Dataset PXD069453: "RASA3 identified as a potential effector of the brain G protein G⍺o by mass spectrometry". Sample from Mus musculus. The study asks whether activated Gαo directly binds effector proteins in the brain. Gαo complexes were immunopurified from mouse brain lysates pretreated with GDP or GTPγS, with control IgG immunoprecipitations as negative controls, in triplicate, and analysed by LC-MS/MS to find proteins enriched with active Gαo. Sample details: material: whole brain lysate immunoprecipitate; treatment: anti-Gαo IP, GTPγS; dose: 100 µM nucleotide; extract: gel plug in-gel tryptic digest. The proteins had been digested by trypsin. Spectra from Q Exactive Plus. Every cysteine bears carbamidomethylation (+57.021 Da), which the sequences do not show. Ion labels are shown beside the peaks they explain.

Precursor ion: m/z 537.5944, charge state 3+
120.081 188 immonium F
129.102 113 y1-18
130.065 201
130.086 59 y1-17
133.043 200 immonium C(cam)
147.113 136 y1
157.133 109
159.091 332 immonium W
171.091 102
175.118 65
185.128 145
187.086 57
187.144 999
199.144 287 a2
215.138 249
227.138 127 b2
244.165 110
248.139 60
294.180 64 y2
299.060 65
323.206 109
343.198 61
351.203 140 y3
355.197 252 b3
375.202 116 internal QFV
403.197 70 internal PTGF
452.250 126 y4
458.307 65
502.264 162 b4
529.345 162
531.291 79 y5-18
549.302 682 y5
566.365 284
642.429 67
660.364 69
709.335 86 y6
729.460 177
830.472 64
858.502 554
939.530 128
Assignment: (+26)-SIQFVDWCPTGFK
Certainty: fairly high, 85%
Precursor error: +0.9 ppm
Bond coverage: 9 of 12
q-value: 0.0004
Measured neutral mass: 1609.761 Da
Residues whose order the peaks leave open: S1-I2, V5-W7